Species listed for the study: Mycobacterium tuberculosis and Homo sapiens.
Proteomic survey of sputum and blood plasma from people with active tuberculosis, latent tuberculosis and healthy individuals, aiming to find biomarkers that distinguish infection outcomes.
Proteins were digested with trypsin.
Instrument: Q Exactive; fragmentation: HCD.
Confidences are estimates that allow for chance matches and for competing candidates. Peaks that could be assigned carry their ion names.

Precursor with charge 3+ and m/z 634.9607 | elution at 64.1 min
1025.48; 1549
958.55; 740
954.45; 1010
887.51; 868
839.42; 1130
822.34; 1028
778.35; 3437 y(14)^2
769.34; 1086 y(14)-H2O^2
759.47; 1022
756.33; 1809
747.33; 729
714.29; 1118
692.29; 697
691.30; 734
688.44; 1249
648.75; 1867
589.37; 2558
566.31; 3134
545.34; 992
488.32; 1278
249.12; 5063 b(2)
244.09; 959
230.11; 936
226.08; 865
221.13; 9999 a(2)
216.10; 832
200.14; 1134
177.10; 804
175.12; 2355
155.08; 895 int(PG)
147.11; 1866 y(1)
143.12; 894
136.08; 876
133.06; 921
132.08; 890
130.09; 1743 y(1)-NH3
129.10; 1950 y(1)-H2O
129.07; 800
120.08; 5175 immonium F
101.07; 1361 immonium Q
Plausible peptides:
1. TFVPGC(+57.02)QPGEFTLGNIK with a calcium ion in place of two protons (+37.947 Da); the site is not settled	40%
Neutral mass: 1901.860 Da